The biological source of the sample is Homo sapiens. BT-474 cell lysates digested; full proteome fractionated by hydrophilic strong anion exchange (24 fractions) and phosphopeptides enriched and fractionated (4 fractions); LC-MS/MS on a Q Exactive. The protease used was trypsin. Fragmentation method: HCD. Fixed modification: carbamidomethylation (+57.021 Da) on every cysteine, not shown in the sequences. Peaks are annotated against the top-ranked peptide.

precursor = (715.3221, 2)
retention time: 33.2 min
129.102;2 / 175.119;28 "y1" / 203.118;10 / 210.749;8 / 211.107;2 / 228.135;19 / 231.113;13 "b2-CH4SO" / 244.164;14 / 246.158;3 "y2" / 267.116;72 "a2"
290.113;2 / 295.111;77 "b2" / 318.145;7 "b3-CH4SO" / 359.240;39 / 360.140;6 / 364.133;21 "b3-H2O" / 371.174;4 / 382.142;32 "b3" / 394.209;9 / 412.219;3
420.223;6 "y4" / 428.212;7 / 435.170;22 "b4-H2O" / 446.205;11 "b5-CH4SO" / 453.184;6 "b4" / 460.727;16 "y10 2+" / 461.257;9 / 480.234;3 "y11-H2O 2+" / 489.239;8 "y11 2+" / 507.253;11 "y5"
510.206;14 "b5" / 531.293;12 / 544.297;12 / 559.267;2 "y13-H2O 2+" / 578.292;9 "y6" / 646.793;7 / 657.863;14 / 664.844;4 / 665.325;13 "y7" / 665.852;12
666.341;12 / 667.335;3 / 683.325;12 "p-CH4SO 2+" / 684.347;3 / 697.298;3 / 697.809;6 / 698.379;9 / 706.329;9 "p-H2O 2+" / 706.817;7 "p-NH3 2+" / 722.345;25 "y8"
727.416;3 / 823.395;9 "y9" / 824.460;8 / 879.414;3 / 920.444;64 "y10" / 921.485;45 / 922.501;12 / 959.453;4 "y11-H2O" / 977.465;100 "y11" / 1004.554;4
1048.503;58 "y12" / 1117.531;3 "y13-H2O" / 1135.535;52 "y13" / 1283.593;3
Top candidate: M[Oxidation]FSAGPTGSASSSAR 99%
PTMs: oxidation on M1; Formula: C57H92N18O23S; Backbone bonds with an ion: 12 of 14; Organism: Homo sapiens; Measured neutral mass: 1428.630 Da